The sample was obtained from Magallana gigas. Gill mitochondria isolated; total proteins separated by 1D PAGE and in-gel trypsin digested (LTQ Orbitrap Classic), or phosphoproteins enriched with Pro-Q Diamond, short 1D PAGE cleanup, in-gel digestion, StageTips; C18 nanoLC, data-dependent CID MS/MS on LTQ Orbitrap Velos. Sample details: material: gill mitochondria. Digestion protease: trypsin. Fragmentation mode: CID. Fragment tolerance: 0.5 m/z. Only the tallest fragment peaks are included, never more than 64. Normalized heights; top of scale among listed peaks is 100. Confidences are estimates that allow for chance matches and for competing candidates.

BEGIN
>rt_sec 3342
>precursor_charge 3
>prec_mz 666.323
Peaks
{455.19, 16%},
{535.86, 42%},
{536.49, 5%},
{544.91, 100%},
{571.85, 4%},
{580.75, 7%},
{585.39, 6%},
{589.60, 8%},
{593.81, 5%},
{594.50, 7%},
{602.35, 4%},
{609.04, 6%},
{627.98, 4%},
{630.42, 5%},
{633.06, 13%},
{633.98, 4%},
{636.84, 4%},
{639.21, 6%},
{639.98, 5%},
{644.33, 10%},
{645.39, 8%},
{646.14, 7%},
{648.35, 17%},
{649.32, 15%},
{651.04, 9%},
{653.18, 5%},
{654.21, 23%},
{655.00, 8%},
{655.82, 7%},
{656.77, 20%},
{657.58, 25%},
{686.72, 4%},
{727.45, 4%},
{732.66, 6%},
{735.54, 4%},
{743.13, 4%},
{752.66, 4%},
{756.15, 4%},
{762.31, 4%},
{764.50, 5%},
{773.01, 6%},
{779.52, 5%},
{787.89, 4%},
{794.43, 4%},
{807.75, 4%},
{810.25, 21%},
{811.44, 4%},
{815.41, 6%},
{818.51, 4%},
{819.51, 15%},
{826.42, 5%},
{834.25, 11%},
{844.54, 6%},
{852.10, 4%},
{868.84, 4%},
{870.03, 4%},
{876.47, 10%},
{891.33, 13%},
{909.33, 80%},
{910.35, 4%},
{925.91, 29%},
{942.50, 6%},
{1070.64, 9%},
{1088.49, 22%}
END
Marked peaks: [(535.86, "y11-H2O++"), (544.91, "y11++"), (633.06, "b12++"), (644.33, "y13++"), (810.25, "b7+"), (811.44, "b7+ M+1"), (819.51, "y8+"), (876.47, "b17++"), (891.33, "b8-H2O+"), (909.33, "b8+"), (910.35, "b8+ M+1"), (925.91, "b18++ or y18++"), (1088.49, "y11+")]
Match: M[Oxidation]EATDFVVPTASDNSGLVK
Estimated confidence: 0.90
Explained intensity: 51% | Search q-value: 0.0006 | Residues whose order the peaks leave open: M1-F6, P9-A11, D13-L17, V18-K19